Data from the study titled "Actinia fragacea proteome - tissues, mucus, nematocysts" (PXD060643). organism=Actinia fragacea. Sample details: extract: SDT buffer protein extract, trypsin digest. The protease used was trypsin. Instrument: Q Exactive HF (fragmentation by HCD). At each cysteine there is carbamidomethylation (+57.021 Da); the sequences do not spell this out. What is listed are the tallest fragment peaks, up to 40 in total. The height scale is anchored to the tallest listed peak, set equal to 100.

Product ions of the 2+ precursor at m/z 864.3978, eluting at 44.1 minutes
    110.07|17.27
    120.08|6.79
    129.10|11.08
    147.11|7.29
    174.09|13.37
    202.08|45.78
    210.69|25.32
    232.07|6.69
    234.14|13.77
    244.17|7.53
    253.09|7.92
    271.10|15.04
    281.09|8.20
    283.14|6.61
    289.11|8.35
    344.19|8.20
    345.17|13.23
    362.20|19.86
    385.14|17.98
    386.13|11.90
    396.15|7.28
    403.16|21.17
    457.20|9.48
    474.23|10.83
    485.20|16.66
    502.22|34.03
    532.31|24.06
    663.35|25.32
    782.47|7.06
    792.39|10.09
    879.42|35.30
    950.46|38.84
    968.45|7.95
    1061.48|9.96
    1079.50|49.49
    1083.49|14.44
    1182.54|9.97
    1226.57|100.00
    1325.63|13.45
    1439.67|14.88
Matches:
#1 NSSNVFEASEMGIQSK (very high)
Mods: none; Formula: C71H114N20O28S; Monoisotopic mass: 1726.7832 Da; Share of listed intensity explained: 81%; Bonds covered: 13 of 15; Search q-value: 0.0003; Measured neutral mass: 1726.781 Da
Peak annotations:
- immonium F, 120.08
- y1-H2O+, 129.10
- y1+, 147.11
- a2+, 174.09
- b2+, 202.08
- y2+, 234.14
- b3-H2O+, 271.10
- b3+, 289.11
- y3-H2O+, 344.19
- y3-NH3+, 345.17
- y3+, 362.20
- b4-H2O+, 385.14
- b4-NH3+, 386.13
- b4+, 403.16
- a5+, 474.23
- b5-NH3+, 485.20
- b5+, 502.22
- y5+, 532.31
- y6+, 663.35
- y7+, 792.39
- y8+, 879.42
- y9+, 950.46
- y10-H2O+, 1061.48
- y10+, 1079.50
- y11+, 1226.57
- y12+, 1325.63
- y13+, 1439.67